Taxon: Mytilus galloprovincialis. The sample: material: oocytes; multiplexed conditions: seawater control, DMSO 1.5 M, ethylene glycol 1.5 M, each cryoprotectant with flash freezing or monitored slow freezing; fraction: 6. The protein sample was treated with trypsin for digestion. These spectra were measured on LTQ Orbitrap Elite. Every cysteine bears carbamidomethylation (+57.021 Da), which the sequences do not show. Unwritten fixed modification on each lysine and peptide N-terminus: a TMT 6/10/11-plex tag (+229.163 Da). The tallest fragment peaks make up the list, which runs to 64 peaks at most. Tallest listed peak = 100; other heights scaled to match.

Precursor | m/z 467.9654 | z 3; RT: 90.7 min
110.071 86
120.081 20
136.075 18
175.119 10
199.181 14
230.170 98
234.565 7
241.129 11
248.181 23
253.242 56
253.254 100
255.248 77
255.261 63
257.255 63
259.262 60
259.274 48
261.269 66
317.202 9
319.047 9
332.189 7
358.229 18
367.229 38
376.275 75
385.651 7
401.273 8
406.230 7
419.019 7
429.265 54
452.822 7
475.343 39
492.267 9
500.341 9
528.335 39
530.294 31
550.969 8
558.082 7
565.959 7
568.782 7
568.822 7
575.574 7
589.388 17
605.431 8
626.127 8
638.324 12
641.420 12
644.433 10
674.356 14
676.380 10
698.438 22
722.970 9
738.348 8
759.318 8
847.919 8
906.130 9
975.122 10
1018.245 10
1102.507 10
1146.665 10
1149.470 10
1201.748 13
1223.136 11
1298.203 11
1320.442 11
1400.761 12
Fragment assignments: 376.275 is y1, 475.343 is y2, 358.229 is b1, 429.265 is b2, 528.335 is b3, 641.420 is b4, 698.438 is b5, 401.273 is a2, 500.341 is a3, 230.170 is intact tag
Call: QAVLGASAVK
Match probability: 0.99
Alternatives: nothing close
Elemental formula: C57[13C]8H114N14[15N]2O17 | Monoisotopic mass: 1400.8757 Da | Explained intensity: 25% | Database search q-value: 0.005 | Source protein: Nucleophosmin 1 (MGAL_10B087379, A0A8B6CK33) | Protein's organism: Mytilus galloprovincialis | Neutral mass: 1400.874 Da